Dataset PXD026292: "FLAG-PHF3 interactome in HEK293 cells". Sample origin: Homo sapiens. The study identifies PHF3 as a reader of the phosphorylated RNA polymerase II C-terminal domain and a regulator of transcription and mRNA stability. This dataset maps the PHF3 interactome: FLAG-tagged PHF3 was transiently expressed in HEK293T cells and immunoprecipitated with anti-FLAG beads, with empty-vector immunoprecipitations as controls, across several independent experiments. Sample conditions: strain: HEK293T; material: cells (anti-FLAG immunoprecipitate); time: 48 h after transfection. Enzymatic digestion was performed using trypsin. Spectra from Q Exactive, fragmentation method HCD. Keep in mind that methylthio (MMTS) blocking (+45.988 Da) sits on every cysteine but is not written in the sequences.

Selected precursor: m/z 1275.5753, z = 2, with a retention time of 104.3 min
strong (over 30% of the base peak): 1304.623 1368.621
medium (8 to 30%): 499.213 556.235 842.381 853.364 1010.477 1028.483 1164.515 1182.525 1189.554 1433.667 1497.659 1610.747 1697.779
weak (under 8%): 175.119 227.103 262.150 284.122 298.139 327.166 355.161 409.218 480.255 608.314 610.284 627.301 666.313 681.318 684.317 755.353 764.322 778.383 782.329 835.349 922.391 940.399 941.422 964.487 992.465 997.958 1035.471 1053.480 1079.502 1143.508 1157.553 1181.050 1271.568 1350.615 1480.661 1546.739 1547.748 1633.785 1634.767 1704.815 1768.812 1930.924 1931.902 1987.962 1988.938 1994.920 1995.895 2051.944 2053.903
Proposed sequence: GDPTGAGPEASLEPGADSVSM[Oxidation]QAFSR - 99%
Molecular formula: C105H164N30O42S
Theoretical neutral mass: 2549.1340 Da
Matched intensity: 87%
Source protein: RNA-binding protein 10 (RBM10, P98175)
Precursor neutral mass: 2549.136 Da
Identified fragments:
- 175.119: y1+
- 262.150: y2+
- 409.218: y3+
- 480.255: y4+
- 608.314: y5+
- 755.353: y6+
- 842.381: y7+
- 1028.483: y9+
- 1143.508: y10+
- 1271.568: y12+
- 1368.621: y13+
- 1497.659: y14+
- 1610.747: y15+
- 1697.779: y16+
- 1768.812: y17+
- 1994.920: y19+
- 997.958: y19++
- 2051.944: y20+
- 1189.554: y24++
- 499.213: b6+
- 556.235: b7+
- 782.329: b9+
- 853.364: b10+
- 940.399: b11+
- 1053.480: b12+
- 1182.525: b13+
- 778.383: y7-CH4SO+
- 964.487: y9-CH4SO+
- 1010.477: y9-H2O+
- 1304.623: y13-CH4SO+
- 1350.615: y13-H2O+
- 1433.667: y14-CH4SO+
- 1546.739: y15-CH4SO+
- 1633.785: y16-CH4SO+
- 1704.815: y17-CH4SO+
- 1157.553: y24-CH4SO++
- 764.322: b9-H2O+
- 835.349: b10-H2O+
- 922.391: b11-H2O+
- 1035.471: b12-H2O+
- 1164.515: b13-H2O+
- 227.103: internal-PE
- 284.122: internal-GPE
- 298.139: internal-PEA
- 327.166: internal-PTGA
- 355.161: internal-AGPE
- 627.301: internal-PEASLE
- 1547.748: y15-CH4SO+ iso1